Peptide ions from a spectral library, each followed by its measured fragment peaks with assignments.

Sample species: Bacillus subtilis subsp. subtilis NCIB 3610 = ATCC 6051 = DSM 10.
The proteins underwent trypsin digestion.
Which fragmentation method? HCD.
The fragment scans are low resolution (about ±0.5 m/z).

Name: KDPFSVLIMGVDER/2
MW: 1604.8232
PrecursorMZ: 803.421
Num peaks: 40
201.07 229
207.15 439
217.06 354
226.08 638 b2-H2O
227.04 279
229.15 214
235.10 399
244.09 470 b2
245.08 476
283.11 217
292.14 462
304.16 999 y2
305.13 316
314.10 216
332.19 292
363.21 230
391.15 212
413.24 276
431.28 267
458.16 203
474.12 213
496.17 262
573.19 205
575.23 283 y5 or b5
576.30 224
658.17 221
659.19 261
706.21 518 y6
707.28 337
716.28 519 b13 2+
819.37 385 y7
820.61 493
932.39 495 y8
933.45 643
966.29 576
967.27 480
1032.54 409
1118.50 243 y10
1119.46 449
1191.56 281
Assignment confidence: confident, 99%